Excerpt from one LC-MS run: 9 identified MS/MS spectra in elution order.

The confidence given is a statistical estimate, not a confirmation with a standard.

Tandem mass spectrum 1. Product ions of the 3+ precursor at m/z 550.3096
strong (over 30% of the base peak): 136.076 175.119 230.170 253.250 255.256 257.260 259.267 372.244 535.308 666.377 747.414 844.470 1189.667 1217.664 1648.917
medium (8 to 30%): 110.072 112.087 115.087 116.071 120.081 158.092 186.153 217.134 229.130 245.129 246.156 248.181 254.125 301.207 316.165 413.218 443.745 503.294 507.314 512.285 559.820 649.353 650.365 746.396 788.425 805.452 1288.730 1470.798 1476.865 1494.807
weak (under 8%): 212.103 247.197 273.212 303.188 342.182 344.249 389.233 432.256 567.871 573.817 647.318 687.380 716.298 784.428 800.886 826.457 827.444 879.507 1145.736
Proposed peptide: [+229.1629]-AAYNRPPFAVSAR (near certain)
Mass error: +1.3 ppm; Intensity explained: 57%
What each peak is:
y(1)	175.119
y(2)	246.156
y(4)	432.256
y(5)	503.294
y(6)	650.365
y(7)	747.414
y(8)	844.470
b(1)	301.207
b(2)	372.244
b(3)	535.308
b(4)	649.353
b(5)	805.452
b(8)^2	573.817
b(9)	1217.664
y(1)-17	158.092
y(2)-17	229.130
y(3)-17	316.165
y(8)-18	826.457
y(8)-17	827.444
b(5)-17	788.425
a(1)	273.212
a(2)	344.249
a(3)	507.314
a(9)	1189.667
precursor	1648.917
PF-28 internal	217.134
PF internal	245.129
PPF internal	342.182
PPFA internal	413.218
PPFAV internal	512.285
immonium R-17	112.087
immonium F	120.081
immonium Y	136.076
whole tag	230.170

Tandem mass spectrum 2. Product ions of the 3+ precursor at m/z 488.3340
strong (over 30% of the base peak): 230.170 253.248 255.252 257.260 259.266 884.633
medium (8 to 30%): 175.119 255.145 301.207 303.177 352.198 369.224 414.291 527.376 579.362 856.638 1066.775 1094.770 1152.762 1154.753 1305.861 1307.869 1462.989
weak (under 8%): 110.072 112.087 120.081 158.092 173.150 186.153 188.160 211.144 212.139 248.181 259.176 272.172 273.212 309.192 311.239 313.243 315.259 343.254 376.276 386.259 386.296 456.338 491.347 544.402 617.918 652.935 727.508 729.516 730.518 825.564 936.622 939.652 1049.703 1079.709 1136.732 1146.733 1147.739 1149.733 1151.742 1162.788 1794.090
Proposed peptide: [+229.1629]-AIIK[+229.1629]PLPPR (near certain)
Mass error: +0.0 ppm; Intensity explained: 42%
What each peak is:
y(1)	175.119
y(2)	272.172
y(3)	369.224
y(5)	579.362
y(6)	936.622
y(7)	1049.703
y(8)	1162.788
b(1)	301.207
b(2)	414.291
b(3)	527.376
b(4)	884.633
b(5)^2	491.347
b(6)	1094.770
y(1)-17	158.092
y(2)-17	255.145
y(3)-17	352.198
a(1)	273.212
a(2)	386.296
a(4)	856.638
a(6)	1066.775
precursor	1462.989
immonium R-17	112.087
whole tag	230.170

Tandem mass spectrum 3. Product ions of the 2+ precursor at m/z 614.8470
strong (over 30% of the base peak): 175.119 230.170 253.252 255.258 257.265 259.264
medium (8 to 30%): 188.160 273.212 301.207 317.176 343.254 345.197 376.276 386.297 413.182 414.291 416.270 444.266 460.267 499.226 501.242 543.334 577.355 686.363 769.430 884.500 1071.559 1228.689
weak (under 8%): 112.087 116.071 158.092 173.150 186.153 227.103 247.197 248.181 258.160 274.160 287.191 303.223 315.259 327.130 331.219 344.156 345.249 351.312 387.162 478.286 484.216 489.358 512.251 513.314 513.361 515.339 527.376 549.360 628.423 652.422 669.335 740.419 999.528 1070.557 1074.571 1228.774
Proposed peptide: [+229.1629]-DVVPEWVR (near certain)
Mass error: -1.6 ppm; Intensity explained: 30%
What each peak is:
y(1)	175.119
y(3)	460.267
y(5)	686.363
y(7)	884.500
b(1)	345.197
b(2)	444.266
b(3)	543.334
b(5)	769.430
y(1)-17	158.092
y(5)-17	669.335
a(2)	416.270
a(3)	515.339
precursor	1228.689
immonium R-17	112.087
whole tag	230.170

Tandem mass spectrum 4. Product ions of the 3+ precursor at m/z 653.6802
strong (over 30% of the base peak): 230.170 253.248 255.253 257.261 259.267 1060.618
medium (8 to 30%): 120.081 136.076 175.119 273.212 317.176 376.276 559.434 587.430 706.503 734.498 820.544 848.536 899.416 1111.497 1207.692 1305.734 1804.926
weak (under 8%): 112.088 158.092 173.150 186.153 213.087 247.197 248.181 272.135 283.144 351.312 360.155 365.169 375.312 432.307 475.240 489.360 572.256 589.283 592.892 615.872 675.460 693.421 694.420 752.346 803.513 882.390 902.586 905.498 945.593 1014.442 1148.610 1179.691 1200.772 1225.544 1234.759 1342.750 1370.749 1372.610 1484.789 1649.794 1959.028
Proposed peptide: [+229.1629]-K[+229.1629]FNPDFYNWNR (near certain)
Mass error: -0.9 ppm; Intensity explained: 47%
What each peak is:
y(1)	175.119
y(3)	475.240
y(4)	589.283
y(5)	752.346
y(6)	899.416
y(7)	1014.442
y(8)	1111.497
y(9)	1225.544
y(10)	1372.610
b(1)	587.430
b(2)	734.498
b(3)	848.536
b(4)	945.593
b(5)	1060.618
b(6)	1207.692
b(7)	1370.749
b(8)	1484.789
y(1)-17	158.092
y(2)-17	272.135
y(4)-17	572.256
y(6)-17	882.390
a(1)	559.434
a(2)	706.503
a(3)	820.544
a(6)	1179.691
a(7)	1342.750
precursor	1959.028
PDF internal	360.155
immonium R-17	112.088
immonium F	120.081
immonium Y	136.076
whole tag	230.170

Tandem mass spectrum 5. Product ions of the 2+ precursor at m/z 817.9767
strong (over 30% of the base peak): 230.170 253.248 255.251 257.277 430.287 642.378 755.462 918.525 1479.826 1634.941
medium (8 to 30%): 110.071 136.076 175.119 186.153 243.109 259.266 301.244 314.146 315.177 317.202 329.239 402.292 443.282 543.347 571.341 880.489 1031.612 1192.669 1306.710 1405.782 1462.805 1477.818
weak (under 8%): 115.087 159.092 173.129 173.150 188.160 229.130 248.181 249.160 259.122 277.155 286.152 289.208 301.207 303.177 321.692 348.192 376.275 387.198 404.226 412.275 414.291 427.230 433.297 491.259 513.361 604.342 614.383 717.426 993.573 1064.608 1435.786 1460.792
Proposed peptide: [+229.1629]-VNQAIYLISTGAR (near certain)
Mass error: +2.1 ppm; Intensity explained: 52%
What each peak is:
y(1)	175.119
y(3)	303.177
y(4)	404.226
y(5)	491.259
y(6)	604.342
y(7)	717.426
y(8)	880.489
y(9)	993.573
y(10)	1064.608
y(11)	1192.669
y(12)	1306.710
b(1)	329.239
b(2)	443.282
b(3)	571.341
b(4)	642.378
b(5)	755.462
b(6)	918.525
b(7)	1031.612
y(2)-17	229.130
y(3)-17	286.152
y(4)-17	387.198
a(1)	301.244
a(3)	543.347
a(4)	614.383
precursor	1634.941
NQA internal	314.146
AIY internal	348.192
NQAI internal	427.230
immonium Y	136.076
whole tag	230.170

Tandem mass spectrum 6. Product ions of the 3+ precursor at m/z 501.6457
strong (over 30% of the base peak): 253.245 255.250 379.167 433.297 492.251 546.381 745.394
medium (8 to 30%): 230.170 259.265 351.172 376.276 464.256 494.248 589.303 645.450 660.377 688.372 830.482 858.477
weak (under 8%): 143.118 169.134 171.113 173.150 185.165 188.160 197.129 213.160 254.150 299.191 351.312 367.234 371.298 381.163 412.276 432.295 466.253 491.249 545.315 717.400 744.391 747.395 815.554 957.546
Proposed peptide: [+229.1629]-C[+45.9877]IPVGLVIGK[+229.1629] (very likely)
What each peak is:
y(1)	376.276
y(2)	433.297
y(3)	546.381
y(4)	645.450
y(6)	815.554
b(1)	379.167
b(2)	492.251
b(3)	589.303
b(4)	688.372
b(5)	745.394
b(6)	858.477
b(7)	957.546
a(1)	351.172
a(2)	464.256
a(4)	660.377
a(5)	717.400
a(6)	830.482
GL-28 internal	143.118
PV-28 internal	169.134
GL internal	171.113
LV-28 internal	185.165
PV internal	197.129
LV internal	213.160
PVG internal	254.150
IPVG internal	367.234
whole tag	230.170

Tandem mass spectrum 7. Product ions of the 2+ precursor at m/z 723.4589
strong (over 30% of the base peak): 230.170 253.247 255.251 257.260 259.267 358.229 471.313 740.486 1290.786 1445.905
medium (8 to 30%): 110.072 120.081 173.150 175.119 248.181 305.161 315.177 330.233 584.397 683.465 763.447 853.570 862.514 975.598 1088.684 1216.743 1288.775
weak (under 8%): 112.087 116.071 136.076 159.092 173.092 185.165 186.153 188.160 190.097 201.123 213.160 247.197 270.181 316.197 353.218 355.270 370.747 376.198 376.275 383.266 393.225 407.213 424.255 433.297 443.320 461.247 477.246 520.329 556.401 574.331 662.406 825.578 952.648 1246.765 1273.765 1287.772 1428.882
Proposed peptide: [+229.1629]-QLLVGLVTAFR (near certain)
Mass error: +4.4 ppm; Intensity explained: 48%
What each peak is:
y(1)	175.119
y(3)	393.225
y(7)	763.447
y(8)	862.514
y(9)	975.598
y(10)	1088.684
b(1)	358.229
b(2)	471.313
b(3)	584.397
b(4)	683.465
b(5)	740.486
b(6)	853.570
b(7)	952.648
y(2)-17	305.161
y(3)-17	376.198
y(4)-17	477.246
a(1)	330.233
a(2)	443.320
a(3)	556.401
a(6)	825.578
precursor	1445.905
LVG internal	270.181
LLVG internal	383.266
immonium R-17	112.087
immonium F	120.081
whole tag	230.170

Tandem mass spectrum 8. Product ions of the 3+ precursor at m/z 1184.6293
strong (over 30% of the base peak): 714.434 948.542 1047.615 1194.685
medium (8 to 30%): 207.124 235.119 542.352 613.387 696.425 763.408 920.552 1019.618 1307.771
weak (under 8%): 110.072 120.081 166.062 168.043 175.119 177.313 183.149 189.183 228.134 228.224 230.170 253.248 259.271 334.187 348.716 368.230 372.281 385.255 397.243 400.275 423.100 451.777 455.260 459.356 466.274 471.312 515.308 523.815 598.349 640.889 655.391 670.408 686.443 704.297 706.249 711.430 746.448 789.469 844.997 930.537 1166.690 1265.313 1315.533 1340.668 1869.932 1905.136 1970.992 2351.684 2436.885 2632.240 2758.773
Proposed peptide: [+229.1629]-GIAAATPHVFLLASQVFMEGVAFSDGFSSPIR (very likely)
Mass error: +4.9 ppm; Intensity explained: 82%
What each peak is:
y(1)	175.119
y(3)	385.255
y(7)	763.408
b(2)	400.275
b(3)	471.312
b(4)	542.352
b(5)	613.387
b(6)	714.434
b(8)	948.542
b(9)	1047.615
b(10)	1194.685
b(11)	1307.771
b(13)^2	746.448
y(3)-17	368.230
y(4)-17	455.260
y(4)-17^2	228.134
b(6)-18	696.425
b(8)-18	930.537
b(9)-18^2	515.308
b(15)-18^2	844.997
a(2)	372.281
a(6)	686.443
a(8)	920.552
a(9)	1019.618
a(10)	1166.690
PH-28 internal	207.124
PH internal	235.119
PHV internal	334.187
immonium H	110.072
immonium F	120.081
whole tag	230.170

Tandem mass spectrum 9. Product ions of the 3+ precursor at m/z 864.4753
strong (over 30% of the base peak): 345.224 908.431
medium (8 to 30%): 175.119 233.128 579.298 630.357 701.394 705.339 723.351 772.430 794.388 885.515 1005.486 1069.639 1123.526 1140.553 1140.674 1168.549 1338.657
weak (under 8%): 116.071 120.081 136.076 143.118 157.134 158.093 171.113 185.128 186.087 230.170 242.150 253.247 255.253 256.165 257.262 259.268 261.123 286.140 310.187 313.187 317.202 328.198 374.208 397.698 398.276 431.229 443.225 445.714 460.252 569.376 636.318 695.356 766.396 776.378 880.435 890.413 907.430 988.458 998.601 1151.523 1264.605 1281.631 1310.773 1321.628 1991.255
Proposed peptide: [+229.1629]-SFDGSANPYLGLAAILAAGIDGLR (near certain)
Mass error: +3.2 ppm; Intensity explained: 91%
What each peak is:
y(1)	175.119
y(3)	345.224
y(4)	460.252
y(6)	630.357
y(7)	701.394
y(8)	772.430
y(9)	885.515
y(10)	998.601
y(11)	1069.639
y(12)	1140.674
y(14)	1310.773
b(1)	317.202
b(3)	579.298
b(4)	636.318
b(5)	723.351
b(6)	794.388
b(7)	908.431
b(8)	1005.486
b(9)	1168.549
b(10)	1281.631
b(11)	1338.657
y(1)-17	158.093
y(3)-17	328.198
y(4)-17	443.225
b(5)-18	705.339
b(6)-18	776.378
b(7)-18	890.413
b(8)-17	988.458
b(9)-17	1151.523
b(10)-17	1264.605
b(11)-17	1321.628
a(5)	695.356
a(6)	766.396
a(7)	880.435
a(9)	1140.553
LG-28 internal	143.118
LA-28 internal	157.134
LG internal	171.113
LA internal	185.128
AN internal	186.087
PY-28 internal	233.128
GLA internal	242.150
LAA internal	256.165
PY internal	261.123
GID internal	286.140
GLAA internal	313.187
PYL internal	374.208
PYLG internal	431.229
immonium F	120.081
immonium Y	136.076
whole tag	230.170

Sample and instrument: Biological source: Lathyrus oleraceus subsp. oleraceus. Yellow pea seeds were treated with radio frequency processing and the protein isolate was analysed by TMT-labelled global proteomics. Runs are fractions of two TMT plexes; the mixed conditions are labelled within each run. Recorded for this sample: material: seed protein isolate. Proteins were subjected to digestion with trypsin. The instrument was Q Exactive.